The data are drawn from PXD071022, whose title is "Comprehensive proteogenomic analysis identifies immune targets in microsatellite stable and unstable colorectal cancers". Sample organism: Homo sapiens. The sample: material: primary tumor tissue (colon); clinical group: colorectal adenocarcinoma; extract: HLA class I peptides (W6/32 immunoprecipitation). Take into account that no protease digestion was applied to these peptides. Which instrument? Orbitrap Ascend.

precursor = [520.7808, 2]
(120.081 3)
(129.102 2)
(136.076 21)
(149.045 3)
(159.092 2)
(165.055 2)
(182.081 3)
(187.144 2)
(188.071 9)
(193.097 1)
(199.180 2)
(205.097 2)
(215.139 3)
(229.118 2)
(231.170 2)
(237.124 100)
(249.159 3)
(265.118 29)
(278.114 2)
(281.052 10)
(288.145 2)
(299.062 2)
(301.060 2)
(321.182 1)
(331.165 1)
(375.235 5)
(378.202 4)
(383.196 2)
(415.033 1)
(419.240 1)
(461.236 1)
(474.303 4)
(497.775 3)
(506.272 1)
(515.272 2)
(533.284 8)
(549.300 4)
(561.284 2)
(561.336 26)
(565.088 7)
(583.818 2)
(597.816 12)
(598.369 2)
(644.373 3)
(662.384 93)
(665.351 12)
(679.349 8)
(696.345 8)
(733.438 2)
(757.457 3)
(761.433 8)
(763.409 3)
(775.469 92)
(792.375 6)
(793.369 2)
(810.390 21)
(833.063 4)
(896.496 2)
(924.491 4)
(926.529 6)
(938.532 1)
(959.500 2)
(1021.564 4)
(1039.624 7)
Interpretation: HPALNYNIV
How sure: highly likely
Runners-up: none
Molecular formula: C48H73N13O13; Calculated mass: 1039.5451 Da; Error: +1.9 ppm; Bond coverage: 4 of 8; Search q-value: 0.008; Protein match: Serine palmitoyltransferase 1 (SPTLC1, O15269); Location: 77-85
Fragment assignments: 136.076 -> immonium Y | 231.170 -> y(2) | 288.145 -> b(3)-H2O | 419.240 -> b(4) | 515.272 -> b(5)-H2O | 533.284 -> b(5) | 696.345 -> b(6) | 792.375 -> b(7)-H2O | 793.369 -> b(7)-NH3 | 810.390 -> b(7)
Another precursor seems to contribute: TYITSVSRL, 2+, precursor 520.29. Ions: 265.118 -> b(2) | 375.235 -> y(3) | 378.202 -> b(3) | 474.303 -> y(4) | 561.336 -> y(5) | 662.384 -> y(6) | 665.351 -> b(6) | 775.469 -> y(7) | 938.532 -> y(8)